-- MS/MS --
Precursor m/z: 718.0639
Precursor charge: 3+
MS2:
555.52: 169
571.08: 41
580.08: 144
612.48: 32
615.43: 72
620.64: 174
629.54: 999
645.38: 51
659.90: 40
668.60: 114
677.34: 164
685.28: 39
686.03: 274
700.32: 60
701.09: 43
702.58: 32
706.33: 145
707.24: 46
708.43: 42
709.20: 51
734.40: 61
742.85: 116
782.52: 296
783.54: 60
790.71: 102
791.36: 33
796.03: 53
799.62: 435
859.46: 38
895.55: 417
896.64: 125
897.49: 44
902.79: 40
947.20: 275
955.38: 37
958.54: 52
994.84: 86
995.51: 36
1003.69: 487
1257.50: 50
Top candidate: AASSDHAFVASNVINIPVVIK, 0.90
Mods: none
Formula: C97H158N26O29
Theoretical neutral mass: 2151.1688 Da
Error: +0.5 ppm
Share of listed intensity explained: 78%
Bonds covered: 7 of 20
Observed mass: 2151.170 Da
Labelled peaks: 555.52 [y5], 668.60 [y6], 782.52 [y7], 895.55 [y8], 994.84 [y9], 580.08 [b12++], 1257.50 [b13], 629.54 [b13++], 686.03 [b14++], 742.85 [b15++], 799.62 [b16++], 947.20 [b19++], 1003.69 [b20++], 620.64 [b13-H2O++], 790.71 [b16-H2O++], 783.54 [y7 13C], 896.64 [y8 13C]

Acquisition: The study covers Bathymodiolus thermophilus and Bathymodiolus azoricus. Enzyme used for proteolysis: trypsin. Low-resolution MS/MS; allow 0.5 m/z on fragment masses.